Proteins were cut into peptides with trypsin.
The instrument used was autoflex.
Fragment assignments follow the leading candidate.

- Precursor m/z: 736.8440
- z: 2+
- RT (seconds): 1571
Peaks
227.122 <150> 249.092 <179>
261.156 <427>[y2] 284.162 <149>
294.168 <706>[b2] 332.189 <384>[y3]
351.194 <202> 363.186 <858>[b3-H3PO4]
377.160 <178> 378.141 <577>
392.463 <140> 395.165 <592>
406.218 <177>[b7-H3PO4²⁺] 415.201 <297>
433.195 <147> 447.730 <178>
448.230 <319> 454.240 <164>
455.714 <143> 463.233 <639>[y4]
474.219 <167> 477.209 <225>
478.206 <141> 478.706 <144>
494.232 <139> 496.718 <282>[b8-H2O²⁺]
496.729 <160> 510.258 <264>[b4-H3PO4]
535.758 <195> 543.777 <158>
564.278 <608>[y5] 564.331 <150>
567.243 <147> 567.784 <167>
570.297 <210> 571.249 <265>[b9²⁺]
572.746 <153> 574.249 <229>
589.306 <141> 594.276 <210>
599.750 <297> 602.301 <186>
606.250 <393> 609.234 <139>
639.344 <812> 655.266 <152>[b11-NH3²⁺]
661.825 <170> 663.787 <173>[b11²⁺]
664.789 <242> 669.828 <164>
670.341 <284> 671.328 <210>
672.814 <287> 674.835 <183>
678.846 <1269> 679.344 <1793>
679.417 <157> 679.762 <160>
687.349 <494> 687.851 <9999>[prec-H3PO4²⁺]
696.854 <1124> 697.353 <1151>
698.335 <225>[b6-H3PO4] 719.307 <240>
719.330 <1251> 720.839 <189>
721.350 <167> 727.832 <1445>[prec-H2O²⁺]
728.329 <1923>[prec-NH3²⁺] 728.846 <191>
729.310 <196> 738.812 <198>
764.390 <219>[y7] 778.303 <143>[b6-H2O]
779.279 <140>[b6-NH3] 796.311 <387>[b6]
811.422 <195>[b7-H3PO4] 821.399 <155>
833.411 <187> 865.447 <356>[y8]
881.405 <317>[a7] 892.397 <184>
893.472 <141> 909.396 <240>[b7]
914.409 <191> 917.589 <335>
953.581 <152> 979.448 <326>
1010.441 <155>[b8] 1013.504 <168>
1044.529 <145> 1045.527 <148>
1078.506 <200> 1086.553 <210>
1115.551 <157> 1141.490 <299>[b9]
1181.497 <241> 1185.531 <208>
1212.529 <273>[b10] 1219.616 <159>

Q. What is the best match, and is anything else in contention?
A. RHS[Phospho]FTSLTMANK
Probability correct: 0.98

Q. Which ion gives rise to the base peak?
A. Assignment for m/z 687.851: prec-H3PO4²⁺, i.e. the whole peptide after loss of phosphoric acid.

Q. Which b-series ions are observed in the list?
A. b2, b6, b7, b8, b9, b10 and b11.

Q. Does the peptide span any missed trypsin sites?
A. 1: after R1.

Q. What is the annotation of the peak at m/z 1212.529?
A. m/z 1212.529 is labelled b10, which refers to the first 10 residues (RHSFTSLTMA), charge 1+.